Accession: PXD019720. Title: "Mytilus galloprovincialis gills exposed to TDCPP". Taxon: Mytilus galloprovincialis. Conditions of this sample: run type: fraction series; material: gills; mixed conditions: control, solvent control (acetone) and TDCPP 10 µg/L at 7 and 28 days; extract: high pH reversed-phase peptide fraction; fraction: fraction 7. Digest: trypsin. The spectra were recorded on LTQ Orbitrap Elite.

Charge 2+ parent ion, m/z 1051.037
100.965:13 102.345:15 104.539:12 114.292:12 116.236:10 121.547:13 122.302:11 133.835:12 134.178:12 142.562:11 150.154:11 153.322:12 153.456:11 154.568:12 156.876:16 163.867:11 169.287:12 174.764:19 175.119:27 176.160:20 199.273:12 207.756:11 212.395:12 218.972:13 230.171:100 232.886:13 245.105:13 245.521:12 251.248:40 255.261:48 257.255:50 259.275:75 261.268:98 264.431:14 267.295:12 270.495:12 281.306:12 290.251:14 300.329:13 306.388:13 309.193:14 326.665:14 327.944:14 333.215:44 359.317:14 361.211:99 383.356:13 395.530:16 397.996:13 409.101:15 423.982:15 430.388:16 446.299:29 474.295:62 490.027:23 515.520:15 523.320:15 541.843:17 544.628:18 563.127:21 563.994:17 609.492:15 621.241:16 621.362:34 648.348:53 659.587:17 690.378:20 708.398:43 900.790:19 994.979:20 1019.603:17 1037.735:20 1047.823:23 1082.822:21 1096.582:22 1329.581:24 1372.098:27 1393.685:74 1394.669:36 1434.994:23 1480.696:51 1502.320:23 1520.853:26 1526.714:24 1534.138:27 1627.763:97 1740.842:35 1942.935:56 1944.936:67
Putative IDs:
1) [+229.1629]-MIFSPFGSIEDC[+57.0215]TVLR (highly likely, 90%)
Modifications: a TMT 6/10/11-plex tag on the N-terminus and carbamidomethylation on C12
Molecular formula: C91[13C]4H150N21[15N]O27S2
Intensity explained: 34%
Cleavages seen: 7 of 15
Protein match: CUG-BP- and ETR3-like factor (MGAL_10B055590, A0A8B6HN67)
Neutral mass: 2100.059 Da
Marked peaks: 175.119 [y1], 648.348 [y5], 1393.685 [y12], 1480.696 [y13], 1627.763 [y14], 1740.842 [y15], 361.211 [b1], 474.295 [b2], 621.362 [b3], 708.398 [b4], 1096.582 [b8], 690.378 [b4-H2O], 333.215 [a1], 446.299 [a2], 230.171 [whole tag]